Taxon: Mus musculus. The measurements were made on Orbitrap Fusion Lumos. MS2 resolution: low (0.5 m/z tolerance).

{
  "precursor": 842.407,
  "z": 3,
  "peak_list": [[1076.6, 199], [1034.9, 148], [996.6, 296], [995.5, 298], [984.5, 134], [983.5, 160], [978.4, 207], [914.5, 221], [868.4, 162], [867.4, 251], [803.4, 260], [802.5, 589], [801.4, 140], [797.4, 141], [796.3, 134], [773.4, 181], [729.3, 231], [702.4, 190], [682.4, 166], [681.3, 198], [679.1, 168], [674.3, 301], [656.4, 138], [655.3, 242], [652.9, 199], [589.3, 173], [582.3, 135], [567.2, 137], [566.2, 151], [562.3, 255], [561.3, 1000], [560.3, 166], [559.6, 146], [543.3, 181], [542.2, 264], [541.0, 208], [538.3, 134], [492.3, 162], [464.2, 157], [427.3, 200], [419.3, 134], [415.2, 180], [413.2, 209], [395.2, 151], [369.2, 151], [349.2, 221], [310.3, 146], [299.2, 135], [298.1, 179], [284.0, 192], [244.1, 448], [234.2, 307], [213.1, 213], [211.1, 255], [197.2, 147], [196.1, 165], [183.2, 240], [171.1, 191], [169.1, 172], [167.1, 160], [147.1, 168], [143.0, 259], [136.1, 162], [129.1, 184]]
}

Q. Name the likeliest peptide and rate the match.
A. GLQPGEEELPDIS(+79.97)PPIVIPDDSK
ID confidence: 0.99

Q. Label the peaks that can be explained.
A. 129.1 = y1-H2O | 147.1 = y1 | 171.1 = b2 | 234.2 = y2 | 349.2 = y3 | 464.2 = y4 | 541.0 = y10^2 | 561.3 = y5 | 562.3 = y5 M+1 | 582.3 = b6 | 674.3 = y6 | 681.3 = y12^2 | 773.4 = y7 | 983.5 = y9